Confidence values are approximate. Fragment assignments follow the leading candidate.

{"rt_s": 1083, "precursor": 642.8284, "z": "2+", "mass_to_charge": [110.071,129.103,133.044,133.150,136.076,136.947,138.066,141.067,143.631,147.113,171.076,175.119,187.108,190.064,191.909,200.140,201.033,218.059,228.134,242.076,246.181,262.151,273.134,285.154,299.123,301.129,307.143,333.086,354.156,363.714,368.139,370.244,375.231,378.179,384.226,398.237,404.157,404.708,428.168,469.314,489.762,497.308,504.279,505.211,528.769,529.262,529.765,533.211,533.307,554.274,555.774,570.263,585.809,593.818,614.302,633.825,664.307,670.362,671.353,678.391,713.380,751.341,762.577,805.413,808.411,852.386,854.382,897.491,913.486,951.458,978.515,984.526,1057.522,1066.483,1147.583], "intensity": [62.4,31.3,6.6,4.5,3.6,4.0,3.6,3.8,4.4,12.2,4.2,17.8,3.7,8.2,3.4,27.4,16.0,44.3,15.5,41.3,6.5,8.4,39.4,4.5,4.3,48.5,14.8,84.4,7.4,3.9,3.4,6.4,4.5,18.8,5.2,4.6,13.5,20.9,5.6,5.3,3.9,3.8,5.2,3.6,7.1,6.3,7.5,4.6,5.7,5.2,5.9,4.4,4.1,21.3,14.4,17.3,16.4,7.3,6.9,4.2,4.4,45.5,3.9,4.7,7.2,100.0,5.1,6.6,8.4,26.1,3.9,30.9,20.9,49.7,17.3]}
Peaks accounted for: imm H at 110.071, y_1-18 at 129.103, imm C(cam) at 133.044, imm Y at 136.076, y_1 at 147.113, a_2 at 273.134, b_2 at 301.129, y_2 at 307.143, b_3-18 at 354.156, y_3 at 378.179, b_7^2+ at 404.708, b_9^2+ at 489.762, b_5-18 at 554.274, y_5 at 614.302, precursor-18^2+ at 633.825, b_6 at 671.353, y_6 at 713.380, b_7 at 808.411, y_8 at 913.486, b_9 at 978.515, y_9 at 984.526, y_10 at 1147.583
Shortlist:
- HYASIVHVAC[+57.0215]K - 99%
Modifications: carbamidomethylation on C10
Elemental formula: C57H89N17O15S
Calculated mass: 1283.6445 Da
Precursor error: -1.7 ppm
Explained intensity: 34%
Backbone bonds with an ion: 9 of 10
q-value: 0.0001
Protein: Uncharacterized protein (PSYICH_LOCUS14928, A0A9P0GMS7)
Protein positions: 239-249
Taxon: Psylliodes chrysocephalus
Measured neutral mass: 1283.642 Da
Residues whose order the peaks leave open: S4-I5
Likely co-fragmented peptide: GC[+57.0215]DVTSC[+57.0215]EISR, 2+, precursor 642.27. Ions: y_1 at 175.119, b_2 at 218.059, y_2 at 262.151, b_3 at 333.086, y_4 at 504.279, y_5 at 664.307, y_6 at 751.341, y_7 at 852.386, y_8 at 951.458, y_9 at 1066.483

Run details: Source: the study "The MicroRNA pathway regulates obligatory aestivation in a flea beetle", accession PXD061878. The sample material stems from Psylliodes chrysocephalus. The sample: material: whole body, adult females (pool of 4). The sample was digested using trypsin. Spectra from Q Exactive, fragmentation method HCD.